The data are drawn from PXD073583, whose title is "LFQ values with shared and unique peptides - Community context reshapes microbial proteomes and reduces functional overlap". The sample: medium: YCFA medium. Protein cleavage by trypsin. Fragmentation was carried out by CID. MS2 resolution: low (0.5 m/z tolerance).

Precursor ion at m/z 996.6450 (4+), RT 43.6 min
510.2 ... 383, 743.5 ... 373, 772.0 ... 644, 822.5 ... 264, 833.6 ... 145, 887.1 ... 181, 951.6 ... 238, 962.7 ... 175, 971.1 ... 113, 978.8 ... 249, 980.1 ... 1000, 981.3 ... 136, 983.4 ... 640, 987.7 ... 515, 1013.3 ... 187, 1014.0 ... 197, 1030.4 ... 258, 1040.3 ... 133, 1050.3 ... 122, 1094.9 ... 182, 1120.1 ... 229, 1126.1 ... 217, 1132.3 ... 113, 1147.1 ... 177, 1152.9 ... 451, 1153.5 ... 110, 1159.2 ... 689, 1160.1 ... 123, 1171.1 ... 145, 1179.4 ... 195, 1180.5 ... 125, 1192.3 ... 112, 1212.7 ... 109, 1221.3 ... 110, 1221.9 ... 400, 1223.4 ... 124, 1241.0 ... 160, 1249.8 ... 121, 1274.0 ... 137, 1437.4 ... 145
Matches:
  EETTEEETTEEETGAEETGEETGSEDNGSSEAVTDM(ox)K | probable
PTMs: oxidation on M36; Elemental formula: C153H239N39O83S; Monoisotopic mass: 3982.5401 Da; Precursor error: +2.7 ppm; Share of listed intensity explained: 69%; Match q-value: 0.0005; Source protein: Basic membrane protein A (SAMN02745229_00491, A0A1M5T516); Position in protein: 40-76; Precursor neutral mass: 3982.551 Da; Order taken from the database: E1-T9, G14-A15, S24-N27, S29-V33, T34-K37
Ion assignments: {"510.2": "y4", "983.4": "y9", "1040.3": "y10", "743.5": "y14++", "772.0": "y15++", "822.5": "y16++", "887.1": "y17++", "951.6": "y18++", "980.1": "y19++", "1030.4": "y20++", "1094.9": "y21++", "1159.2": "y22++", "1223.4": "y24++", "1274.0": "y25++", "1050.3": "b9", "1179.4": "b10", "1437.4": "b12", "1013.3": "b18++", "1171.1": "b21++", "1221.9": "b22++", "971.1": "y19-H2O++", "1212.7": "b22-H2O++", "1241.0": "b23-H2O++", "1180.5": "b10 13C"}